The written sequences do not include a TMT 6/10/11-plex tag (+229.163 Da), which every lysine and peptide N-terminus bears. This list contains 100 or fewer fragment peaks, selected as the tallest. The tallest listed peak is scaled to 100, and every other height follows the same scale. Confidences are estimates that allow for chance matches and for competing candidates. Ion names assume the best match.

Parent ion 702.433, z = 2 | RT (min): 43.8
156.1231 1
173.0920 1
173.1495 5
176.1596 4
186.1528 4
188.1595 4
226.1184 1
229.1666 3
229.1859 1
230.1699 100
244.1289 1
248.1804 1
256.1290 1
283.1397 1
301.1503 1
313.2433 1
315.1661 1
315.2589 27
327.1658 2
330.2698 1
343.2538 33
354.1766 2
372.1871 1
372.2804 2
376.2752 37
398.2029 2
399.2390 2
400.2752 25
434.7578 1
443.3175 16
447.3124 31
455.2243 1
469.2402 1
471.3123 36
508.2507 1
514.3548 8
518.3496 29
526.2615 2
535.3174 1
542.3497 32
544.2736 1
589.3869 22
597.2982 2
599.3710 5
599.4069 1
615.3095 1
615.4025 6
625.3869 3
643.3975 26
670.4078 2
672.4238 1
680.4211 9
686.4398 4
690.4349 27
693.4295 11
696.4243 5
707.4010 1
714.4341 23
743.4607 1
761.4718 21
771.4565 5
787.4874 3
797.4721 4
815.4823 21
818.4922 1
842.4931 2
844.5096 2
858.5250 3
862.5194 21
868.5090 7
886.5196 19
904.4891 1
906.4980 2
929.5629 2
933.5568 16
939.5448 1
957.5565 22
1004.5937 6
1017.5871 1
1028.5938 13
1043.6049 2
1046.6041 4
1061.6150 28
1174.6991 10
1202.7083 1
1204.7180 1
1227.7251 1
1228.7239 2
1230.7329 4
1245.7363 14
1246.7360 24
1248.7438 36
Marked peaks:
376.2752	y1 +K
447.3124	y2 +A
518.3496	y3 +A
589.3869	y4 +A
690.4349	y5 +T
761.4718	y6 +A
862.5194	y7 +T
933.5568	y8 +A
1004.5937	y9 +A
1061.6150	y10 +G
343.2538	b1 +L
400.2752	b2 +G
471.3123	b3 +A
542.3497	b4 +A
643.3975	b5 +T
714.4341	b6 +A
815.4823	b7 +T
886.5196	b8 +A
957.5565	b9 +A
1028.5938	b10 +A
672.4238	y5-H2O
743.4607	y6-H2O
844.5096	y7-H2O
1043.6049	y10-H2O
625.3869	b5-H2O
696.4243	b6-H2O
797.4721	b7-H2O
868.5090	b8-H2O
939.5448	b9-H2O
315.2589	a1
372.2804	a2
443.3175	a3
514.3548	a4
615.4025	a5
686.4398	a6
787.4874	a7
858.5250	a8
929.5629	a9
693.4295	precursor-H2O++
173.0920	internal-AT
226.1184	internal-AAT-H2O
244.1289	internal-AAT
301.1503	internal-GAAT
315.1661	internal-AATA
230.1699	whole tag
Best candidate: LGAATATAAAK
P(correct): 99%
Close rivals: n/a
Chemical formula: C56[13C]8H112N14[15N]2O18; Calculated monoisotopic mass: 1402.8550 Da; Matched intensity: 80%; Cleavages seen: 10 of 10; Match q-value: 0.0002

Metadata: This sample is of Drosophila melanogaster origin. Sample conditions: run type: fraction series; strain: w1118; material: thorax (skeletal muscle), male; mixed conditions: age 1 week and 8 weeks; fraction: 2. Peptides were produced with trypsin as the protease. Measured on Orbitrap Fusion (HCD).